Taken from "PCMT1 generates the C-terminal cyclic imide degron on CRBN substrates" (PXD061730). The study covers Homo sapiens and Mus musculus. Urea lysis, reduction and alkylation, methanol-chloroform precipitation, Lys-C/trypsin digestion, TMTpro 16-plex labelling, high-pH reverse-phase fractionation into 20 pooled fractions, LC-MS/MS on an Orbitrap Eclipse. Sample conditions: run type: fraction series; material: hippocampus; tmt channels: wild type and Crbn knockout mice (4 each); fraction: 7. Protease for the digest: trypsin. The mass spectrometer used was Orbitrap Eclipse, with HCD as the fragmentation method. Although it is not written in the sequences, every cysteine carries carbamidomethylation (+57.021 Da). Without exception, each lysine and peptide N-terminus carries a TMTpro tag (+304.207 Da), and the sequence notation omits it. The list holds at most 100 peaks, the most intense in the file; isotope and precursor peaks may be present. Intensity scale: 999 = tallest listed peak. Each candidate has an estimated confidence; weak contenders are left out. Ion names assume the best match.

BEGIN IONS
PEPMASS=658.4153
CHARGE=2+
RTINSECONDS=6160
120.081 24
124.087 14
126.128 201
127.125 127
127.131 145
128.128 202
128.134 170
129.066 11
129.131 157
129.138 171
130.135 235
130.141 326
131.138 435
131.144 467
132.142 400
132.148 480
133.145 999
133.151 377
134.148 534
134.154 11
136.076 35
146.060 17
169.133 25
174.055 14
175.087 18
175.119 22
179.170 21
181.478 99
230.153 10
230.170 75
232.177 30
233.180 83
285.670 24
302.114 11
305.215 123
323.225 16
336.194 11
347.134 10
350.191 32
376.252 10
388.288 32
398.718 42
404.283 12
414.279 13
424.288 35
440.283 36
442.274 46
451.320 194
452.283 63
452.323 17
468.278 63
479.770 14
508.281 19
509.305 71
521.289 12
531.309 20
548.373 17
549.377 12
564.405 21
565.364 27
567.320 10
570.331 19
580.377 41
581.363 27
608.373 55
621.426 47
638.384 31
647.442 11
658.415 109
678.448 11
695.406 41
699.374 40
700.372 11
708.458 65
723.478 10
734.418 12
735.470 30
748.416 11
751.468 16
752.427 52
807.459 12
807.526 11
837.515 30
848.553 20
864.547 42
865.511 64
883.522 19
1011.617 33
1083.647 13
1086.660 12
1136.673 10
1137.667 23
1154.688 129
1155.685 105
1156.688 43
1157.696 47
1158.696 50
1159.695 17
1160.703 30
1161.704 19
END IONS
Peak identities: 120.081 is immonium F, 126.128 is tag reporter, 127.125 is tag reporter, 127.131 is tag reporter, 128.128 is tag reporter, 128.134 is tag reporter, 129.131 is tag reporter, 129.138 is tag reporter, 130.135 is tag reporter, 130.141 is tag reporter, 131.138 is tag reporter, 131.144 is tag reporter, 132.142 is tag reporter, 132.148 is tag reporter, 133.145 is tag reporter, 133.151 is tag reporter, 134.148 is tag reporter, 134.154 is tag reporter, 305.215 is cleaved tag, 424.288 is a(1), 451.320 is y(1), 452.283 is b(1), 452.323 is y(1)+i, 509.305 is b(2), 564.405 is y(2), 580.377 is a(3), 608.373 is b(3), 621.426 is y(3), 658.415 is prec²⁺, 695.406 is b(4), 708.458 is y(4), 734.418 is b(5)-H2O, 752.427 is b(5), 807.526 is y(5), 837.515 is a(6), 864.547 is y(6), 865.511 is b(6)
Sequence: FGVSGIK, high, 99%
Elemental formula: C49[13C]14H104N10[15N]4O15 | Calculated mass: 1314.8157 Da | Precursor mass error: +0.3 ppm | Matched intensity: 79% | Cleavages seen: 6 of 6 | Organism: Mus musculus | Observed mass: 1314.816 Da | Order not shown by the fragments: none